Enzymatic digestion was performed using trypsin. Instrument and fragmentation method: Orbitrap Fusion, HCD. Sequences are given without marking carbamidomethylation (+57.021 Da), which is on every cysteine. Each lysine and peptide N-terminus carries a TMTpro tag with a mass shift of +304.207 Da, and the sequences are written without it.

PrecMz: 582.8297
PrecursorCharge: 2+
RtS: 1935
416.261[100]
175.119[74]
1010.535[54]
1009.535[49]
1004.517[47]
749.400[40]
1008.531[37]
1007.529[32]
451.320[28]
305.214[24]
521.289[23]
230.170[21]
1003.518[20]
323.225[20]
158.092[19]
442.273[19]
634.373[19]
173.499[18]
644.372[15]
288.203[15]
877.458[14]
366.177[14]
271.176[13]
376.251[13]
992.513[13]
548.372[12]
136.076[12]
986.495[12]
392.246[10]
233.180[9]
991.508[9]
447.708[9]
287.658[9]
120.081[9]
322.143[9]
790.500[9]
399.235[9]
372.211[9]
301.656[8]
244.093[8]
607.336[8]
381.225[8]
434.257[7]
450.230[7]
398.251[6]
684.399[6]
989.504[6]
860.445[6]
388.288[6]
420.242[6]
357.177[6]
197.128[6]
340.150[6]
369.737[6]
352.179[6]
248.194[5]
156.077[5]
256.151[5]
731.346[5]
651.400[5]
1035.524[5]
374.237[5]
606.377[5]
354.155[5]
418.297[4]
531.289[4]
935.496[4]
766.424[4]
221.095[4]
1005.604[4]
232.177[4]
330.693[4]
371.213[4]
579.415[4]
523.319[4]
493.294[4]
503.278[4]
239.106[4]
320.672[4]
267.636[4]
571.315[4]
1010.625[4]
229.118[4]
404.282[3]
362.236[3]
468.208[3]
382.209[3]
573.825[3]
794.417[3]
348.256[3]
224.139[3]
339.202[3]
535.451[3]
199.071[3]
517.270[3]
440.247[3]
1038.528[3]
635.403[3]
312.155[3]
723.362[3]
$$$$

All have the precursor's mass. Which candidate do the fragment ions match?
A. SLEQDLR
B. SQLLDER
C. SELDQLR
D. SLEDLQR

C fits best. For the b and y ions, the match counts are 6 for A, 2 for B, 10 for C and 6 for D.

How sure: high, 98%
Fragment assignments:
- y3, 416.261
- y1, 175.119
- b4, 749.400
- whole tag, 305.214
- b2, 521.289
- y1-NH3, 158.092
- b3, 634.373
- y5, 644.372
- y2, 288.203
- b5, 877.458
- y2-NH3, 271.176
- b1, 392.246
- y3-NH3, 399.235
- y3-H2O, 398.251
- int(LDQ), 357.177
- a3, 606.377
- y4, 531.289
- a2, 493.294
- b2-H2O, 503.278
- p-H2O++, 573.825